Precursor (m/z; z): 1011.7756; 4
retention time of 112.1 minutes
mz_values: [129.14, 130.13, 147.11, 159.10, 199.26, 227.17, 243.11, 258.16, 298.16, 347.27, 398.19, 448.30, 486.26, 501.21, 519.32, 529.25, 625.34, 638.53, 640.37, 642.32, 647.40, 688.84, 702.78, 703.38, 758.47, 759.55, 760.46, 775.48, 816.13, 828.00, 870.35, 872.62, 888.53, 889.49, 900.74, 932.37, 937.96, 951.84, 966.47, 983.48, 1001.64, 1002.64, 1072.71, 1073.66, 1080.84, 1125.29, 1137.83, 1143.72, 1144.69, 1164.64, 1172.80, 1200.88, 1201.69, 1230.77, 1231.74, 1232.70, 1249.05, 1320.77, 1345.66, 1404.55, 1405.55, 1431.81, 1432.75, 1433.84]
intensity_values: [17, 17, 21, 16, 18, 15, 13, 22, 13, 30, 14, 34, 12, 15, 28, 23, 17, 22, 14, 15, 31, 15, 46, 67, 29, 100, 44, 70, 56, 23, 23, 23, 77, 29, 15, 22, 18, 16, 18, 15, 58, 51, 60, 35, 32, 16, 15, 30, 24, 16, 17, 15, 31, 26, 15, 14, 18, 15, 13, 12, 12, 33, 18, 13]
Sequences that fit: {"TGVACSVSQAQKDELILEGNDIELVSNSAALIQQATTVK": "almost certain"}
Modifications: none | Theoretical neutral mass: 4043.0733 Da | Mass error: +0.0 ppm | Order not fixed by the main ion series: T1-G2, A4-D13, E18-V25, S26-N27, T37-V38
Peak annotations: 129.14: y1-H2O+; 130.13: y1-NH3+; 147.11: y1+; 159.10: b2+; 258.16: b3+; 347.27: y3+; 448.30: y4+; 501.21: b6-H2O+; 519.32: y5+; 638.53: b13++; 647.40: y6+; 702.78: b14++; 758.47: y7-NH3+; 759.55: b15++; 775.48: y7+; 816.13: b16++; 872.62: b17++; 888.53: y8+; 889.49: y8+ M+1; 1001.64: y9+; 1072.71: y10+; 1073.66: y10+ M+1; 1143.72: y11+; 1144.69: y11+ M+1; 1230.77: y12+; 1231.74: y12+ M+1; 1320.77: y25++; 1404.55: b14+; 1405.55: b14+ M+1; 1431.81: y14+; 1432.75: y14+ M+1

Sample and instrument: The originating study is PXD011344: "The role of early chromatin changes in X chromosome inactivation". Material from Mus musculus was analysed. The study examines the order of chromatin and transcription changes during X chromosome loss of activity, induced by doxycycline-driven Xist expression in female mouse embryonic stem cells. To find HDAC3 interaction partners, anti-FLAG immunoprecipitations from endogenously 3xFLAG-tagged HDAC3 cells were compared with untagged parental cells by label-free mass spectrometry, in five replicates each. The sample: strain: TX1072 female embryonic stem cell line or derived clone; material: embryonic stem cell nuclear extract; extract: anti-FLAG immunoprecipitation, on-bead digest. The protease used was trypsin. Instrument and fragmentation method: Orbitrap Fusion, HCD. Fragment m/z values are accurate only to about 0.5.